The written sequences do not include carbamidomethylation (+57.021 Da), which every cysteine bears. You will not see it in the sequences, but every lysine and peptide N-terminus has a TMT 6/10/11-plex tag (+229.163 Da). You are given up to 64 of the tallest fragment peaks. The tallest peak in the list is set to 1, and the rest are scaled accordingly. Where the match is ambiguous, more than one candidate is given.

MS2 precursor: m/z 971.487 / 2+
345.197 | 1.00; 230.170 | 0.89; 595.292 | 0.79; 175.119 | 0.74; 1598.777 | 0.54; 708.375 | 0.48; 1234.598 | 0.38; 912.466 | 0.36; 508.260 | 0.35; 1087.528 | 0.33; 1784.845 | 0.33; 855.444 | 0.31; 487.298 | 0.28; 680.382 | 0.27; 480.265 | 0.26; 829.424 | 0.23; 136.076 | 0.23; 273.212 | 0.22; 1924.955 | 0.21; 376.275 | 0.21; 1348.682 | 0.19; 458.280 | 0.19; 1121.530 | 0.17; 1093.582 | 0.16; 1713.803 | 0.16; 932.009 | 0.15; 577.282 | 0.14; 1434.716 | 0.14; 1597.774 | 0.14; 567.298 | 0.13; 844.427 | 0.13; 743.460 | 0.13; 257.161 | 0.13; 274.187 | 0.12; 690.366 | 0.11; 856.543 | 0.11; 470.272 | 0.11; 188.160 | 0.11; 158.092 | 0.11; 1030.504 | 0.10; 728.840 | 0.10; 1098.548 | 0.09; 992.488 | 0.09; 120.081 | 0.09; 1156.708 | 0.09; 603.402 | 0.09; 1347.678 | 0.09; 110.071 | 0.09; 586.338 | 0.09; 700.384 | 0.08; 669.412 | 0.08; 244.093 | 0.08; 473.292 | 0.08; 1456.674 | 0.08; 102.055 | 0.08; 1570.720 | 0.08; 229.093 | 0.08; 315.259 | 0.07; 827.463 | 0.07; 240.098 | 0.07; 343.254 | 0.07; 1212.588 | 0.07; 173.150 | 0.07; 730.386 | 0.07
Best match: DYSIFGWNNENVVR - very high, 99%
Mods: only the fixed ones; Intensity explained: 66%; Bond coverage: 11 of 13; Measured neutral mass: 1940.959 Da; Order taken from the database: N9-E10, N11-V12
Peak assignments:
345.197 | 1.00 (b1); 230.170 | 0.89 (intact tag); 595.292 | 0.79 (b3); 175.119 | 0.74 (y1); 1598.777 | 0.54 (?); 708.375 | 0.48 (b4); 1234.598 | 0.38 (y10); 912.466 | 0.36 (b6); 508.260 | 0.35 (b2); 1087.528 | 0.33 (y9); 1784.845 | 0.33 (?); 855.444 | 0.31 (b5); 487.298 | 0.28 (y4); 680.382 | 0.27 (a4); 480.265 | 0.26 (a2); 829.424 | 0.23 (?); 136.076 | 0.23 (imm. Y); 273.212 | 0.22 (?); 1924.955 | 0.21 (?); 376.275 | 0.21 (?); 1348.682 | 0.19 (?); 458.280 | 0.19 (?); 1121.530 | 0.17 (?); 1093.582 | 0.16 (?); 1713.803 | 0.16 (?); 932.009 | 0.15 (?); 577.282 | 0.14 (b3-H2O); 1434.716 | 0.14 (y12); 1597.774 | 0.14 (y13); 567.298 | 0.13 (a3); 844.427 | 0.13 (y7); 743.460 | 0.13 (?); 257.161 | 0.13 (y2-NH3); 274.187 | 0.12 (y2); 690.366 | 0.11 (b4-H2O); 856.543 | 0.11 (?); 470.272 | 0.11 (y4-NH3); 188.160 | 0.11 (?); 158.092 | 0.11 (y1-NH3); 1030.504 | 0.10 (y8); 728.840 | 0.10 (?); 1098.548 | 0.09 (b7); 992.488 | 0.09 (?); 120.081 | 0.09 (imm. F); 1156.708 | 0.09 (?); 603.402 | 0.09 (?); 1347.678 | 0.09 (y11); 110.071 | 0.09 (?); 586.338 | 0.09 (?); 700.384 | 0.08 (?); 669.412 | 0.08 (?); 244.093 | 0.08 (int(NE)); 473.292 | 0.08 (?); 1456.674 | 0.08 (?); 102.055 | 0.08 (imm. E); 1570.720 | 0.08 (?); 229.093 | 0.08 (int(NN)); 315.259 | 0.07 (?); 827.463 | 0.07 (?); 240.098 | 0.07 (?); 343.254 | 0.07 (?); 1212.588 | 0.07 (b8); 173.150 | 0.07 (?); 730.386 | 0.07 (y6)

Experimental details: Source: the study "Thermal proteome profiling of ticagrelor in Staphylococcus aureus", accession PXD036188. The sample is from Staphylococcus aureus. Conditions of this sample: tmt mix: ticagrelor doses and temperatures (2D thermal proteome profiling). The proteins were cleaved with trypsin. The experiment used Q Exactive as its mass spectrometer.